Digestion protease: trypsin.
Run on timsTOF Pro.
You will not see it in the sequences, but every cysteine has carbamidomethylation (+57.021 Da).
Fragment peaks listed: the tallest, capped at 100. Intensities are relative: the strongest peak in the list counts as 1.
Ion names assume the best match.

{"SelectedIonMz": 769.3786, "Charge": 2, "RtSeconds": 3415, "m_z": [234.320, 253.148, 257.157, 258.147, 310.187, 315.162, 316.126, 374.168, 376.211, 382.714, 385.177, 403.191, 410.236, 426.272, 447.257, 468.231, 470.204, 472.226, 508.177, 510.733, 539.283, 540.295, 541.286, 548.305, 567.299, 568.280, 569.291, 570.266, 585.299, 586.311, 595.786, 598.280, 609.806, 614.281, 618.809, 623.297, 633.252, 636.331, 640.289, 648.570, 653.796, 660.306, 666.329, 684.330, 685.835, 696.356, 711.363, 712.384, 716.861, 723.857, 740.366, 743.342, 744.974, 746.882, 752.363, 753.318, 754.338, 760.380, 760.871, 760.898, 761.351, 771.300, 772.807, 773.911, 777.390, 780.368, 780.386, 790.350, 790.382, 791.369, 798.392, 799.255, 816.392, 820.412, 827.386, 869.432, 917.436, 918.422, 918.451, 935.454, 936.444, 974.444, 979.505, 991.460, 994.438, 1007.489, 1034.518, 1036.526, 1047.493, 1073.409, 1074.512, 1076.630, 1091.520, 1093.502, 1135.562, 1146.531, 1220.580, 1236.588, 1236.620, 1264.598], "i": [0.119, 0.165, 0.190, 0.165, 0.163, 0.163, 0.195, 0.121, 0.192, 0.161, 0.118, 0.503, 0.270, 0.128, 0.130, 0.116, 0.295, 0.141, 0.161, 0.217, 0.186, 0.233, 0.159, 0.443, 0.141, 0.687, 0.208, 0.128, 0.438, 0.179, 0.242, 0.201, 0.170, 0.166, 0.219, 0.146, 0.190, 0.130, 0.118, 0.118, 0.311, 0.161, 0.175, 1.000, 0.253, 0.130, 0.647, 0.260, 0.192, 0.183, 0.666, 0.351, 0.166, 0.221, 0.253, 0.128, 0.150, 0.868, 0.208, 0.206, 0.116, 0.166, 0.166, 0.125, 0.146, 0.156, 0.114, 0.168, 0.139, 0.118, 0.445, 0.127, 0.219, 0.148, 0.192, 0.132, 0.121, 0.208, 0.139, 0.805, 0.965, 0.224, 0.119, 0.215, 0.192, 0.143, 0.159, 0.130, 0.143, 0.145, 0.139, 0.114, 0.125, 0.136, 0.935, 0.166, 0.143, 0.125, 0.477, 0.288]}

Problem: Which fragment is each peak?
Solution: y12++ (684.330), y10 (1135.562), parent-H2O++ (760.380), y8 (935.454), y10++ (568.280), b7 (740.366), y6 (711.363), b4 (403.191), y11 (1236.620), y7 (798.392), y5 (548.305), b6-H2O (585.299), y11++ (618.809), parent-NH3++ (760.871), y8-NH3 (918.422), y3 (376.211), y11-H2O++ (609.806), y2-NH3 (258.147), y9 (1034.518), b12-H2O++ (623.297), y4 (447.257), b10 (1091.520), y8-H2O (917.436), y8++ (468.231), y7-H2O (780.386)

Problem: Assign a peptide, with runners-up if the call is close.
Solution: {"GLMTTVHSYTATQK": "secure, 99%"}